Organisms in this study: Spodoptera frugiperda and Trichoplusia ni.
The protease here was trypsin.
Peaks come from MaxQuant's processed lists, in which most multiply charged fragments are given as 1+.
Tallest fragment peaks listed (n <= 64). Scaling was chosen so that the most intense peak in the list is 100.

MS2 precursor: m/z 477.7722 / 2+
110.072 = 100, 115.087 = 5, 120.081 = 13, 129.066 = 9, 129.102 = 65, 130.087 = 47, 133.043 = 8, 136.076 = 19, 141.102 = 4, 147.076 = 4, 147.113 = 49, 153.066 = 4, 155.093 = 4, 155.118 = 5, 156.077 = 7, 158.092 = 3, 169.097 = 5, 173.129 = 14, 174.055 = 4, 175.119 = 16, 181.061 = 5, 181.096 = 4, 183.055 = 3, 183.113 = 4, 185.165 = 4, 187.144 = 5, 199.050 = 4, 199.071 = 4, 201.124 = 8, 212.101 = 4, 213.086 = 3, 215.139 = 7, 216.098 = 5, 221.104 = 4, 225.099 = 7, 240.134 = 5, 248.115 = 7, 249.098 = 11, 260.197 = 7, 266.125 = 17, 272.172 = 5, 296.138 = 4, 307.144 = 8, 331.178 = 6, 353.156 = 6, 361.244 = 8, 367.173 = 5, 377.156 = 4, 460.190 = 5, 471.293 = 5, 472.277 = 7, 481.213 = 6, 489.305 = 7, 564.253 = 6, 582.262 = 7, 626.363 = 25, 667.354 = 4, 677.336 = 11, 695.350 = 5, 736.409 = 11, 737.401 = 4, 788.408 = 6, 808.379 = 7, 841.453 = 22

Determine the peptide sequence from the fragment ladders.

Precursor neutral mass is 953.530 Da (m/z 477.7722, charge state 2+).

Take water plus a proton (19.018) as the start and read the y series from the C-terminus:
y1 147.113: +128.095 = K
y2 260.197: +113.084 = L/I
y3 361.244: +101.047 = T
y4 489.305: +128.061 = Q
y5 626.363: +137.058 = H
y7 841.453: +215.090 = a gap that fits N + T, or Q + S (order open)
Difference between MH+ and the last y ion: 113.08 = L/I

b fragments, read from the N-terminus, starting with one proton (1.007):
b2 201.124: +200.117 = a gap that fits L/I + S, or T + V (order open)
b(n) 695.350: +494.226 = a gap (residues unknown)
The gap from the last b ion to the whole peptide (MH+, less water) is 241.18, which corresponds to a gap that fits K + L/I (order open)

The complement of y 841.453 lies 87.03 from b 201.124: S
The complement of y 626.363 lies 128.06 from b 201.124: Q

Match: LSQHQTIK, calculated mass 953.529 Da. The masses do not tell L from I, so that choice is not read from the ladders.

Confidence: 0.99
Peak labels:
  110.072 imm(H)
  129.102 y1-H2O
  147.113 y1
  130.087 y1-NH3
  626.363 y5
  841.453 y7
  266.125 internal QH
  173.129 a2
  736.409 y6-H2O
  677.336 b6-H2O
  361.244 y3
  201.124 b2
  260.197 y2
  489.305 y4
  472.277 y4-NH3
  215.139 internal TI
  481.213 internal SQHQ
  353.156 internal SQH
  695.350 b6
  187.144 internal TI-CO
  216.098 internal SQ
  367.173 internal HQT
  471.293 y4-H2O
  183.113 b2-H2O
  737.401 y6-NH3
  667.354 a6